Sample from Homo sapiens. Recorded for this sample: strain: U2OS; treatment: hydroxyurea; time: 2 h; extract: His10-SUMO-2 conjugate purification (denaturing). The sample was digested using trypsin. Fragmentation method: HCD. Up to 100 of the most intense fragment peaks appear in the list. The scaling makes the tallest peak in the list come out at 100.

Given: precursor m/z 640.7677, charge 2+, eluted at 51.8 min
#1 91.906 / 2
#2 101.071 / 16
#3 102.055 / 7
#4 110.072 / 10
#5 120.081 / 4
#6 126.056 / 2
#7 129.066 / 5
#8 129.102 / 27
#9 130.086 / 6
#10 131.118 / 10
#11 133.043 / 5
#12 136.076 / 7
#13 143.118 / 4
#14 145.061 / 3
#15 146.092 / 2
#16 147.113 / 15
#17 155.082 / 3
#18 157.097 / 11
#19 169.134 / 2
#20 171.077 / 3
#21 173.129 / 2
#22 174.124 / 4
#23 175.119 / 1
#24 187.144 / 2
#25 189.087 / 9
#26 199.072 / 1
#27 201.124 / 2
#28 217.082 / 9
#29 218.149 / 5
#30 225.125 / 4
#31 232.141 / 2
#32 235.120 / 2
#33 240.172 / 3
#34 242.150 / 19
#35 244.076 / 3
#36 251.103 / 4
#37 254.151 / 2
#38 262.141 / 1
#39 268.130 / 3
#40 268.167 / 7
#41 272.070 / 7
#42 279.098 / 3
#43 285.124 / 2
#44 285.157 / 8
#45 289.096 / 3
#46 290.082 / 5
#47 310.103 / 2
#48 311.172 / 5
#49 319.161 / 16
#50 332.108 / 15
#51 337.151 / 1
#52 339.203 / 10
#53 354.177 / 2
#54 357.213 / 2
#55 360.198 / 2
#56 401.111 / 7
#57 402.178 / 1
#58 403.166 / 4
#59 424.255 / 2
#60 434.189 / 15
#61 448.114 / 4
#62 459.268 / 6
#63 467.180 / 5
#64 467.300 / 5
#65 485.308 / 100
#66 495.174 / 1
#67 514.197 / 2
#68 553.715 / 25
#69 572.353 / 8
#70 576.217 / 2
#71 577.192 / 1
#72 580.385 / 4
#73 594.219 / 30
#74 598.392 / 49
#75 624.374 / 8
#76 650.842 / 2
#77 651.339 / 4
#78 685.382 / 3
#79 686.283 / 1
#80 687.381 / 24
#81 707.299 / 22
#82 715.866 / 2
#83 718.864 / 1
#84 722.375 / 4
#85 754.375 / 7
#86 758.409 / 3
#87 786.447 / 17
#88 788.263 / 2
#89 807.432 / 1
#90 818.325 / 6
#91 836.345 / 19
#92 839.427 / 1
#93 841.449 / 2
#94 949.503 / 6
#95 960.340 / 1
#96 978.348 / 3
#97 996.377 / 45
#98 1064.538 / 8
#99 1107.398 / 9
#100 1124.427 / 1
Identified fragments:
  147.113 y1
  262.141 y2
  319.161 y3
  434.189 y4
  594.219 y5
  707.299 y6
  836.345 y7
  996.377 y8
  1124.427 y9
  157.097 b1
  285.157 b2
  130.086 y1-NH3
  577.192 y5-NH3
  289.096 y5-NH3(2+)
  1107.398 y9-NH3
  553.715 y9-H2O(2+)
  268.130 b2-NH3
  129.102 a1
  403.166 int. C(cam)EL
  448.114 int. C(cam)DGD
  101.071 immonium Q
  102.055 immonium E
  133.043 immonium C(cam)
Top candidate: (carb)-LQC(cam)ELC(cam)DGDK (0.99)
Formula: C49H81N15O21S2; Calculated mass: 1279.5173 Da; Share of listed intensity explained: 37%; Bond coverage: 9 of 9; Measured neutral mass: 1279.521 Da; Order not fixed by the main ion series: none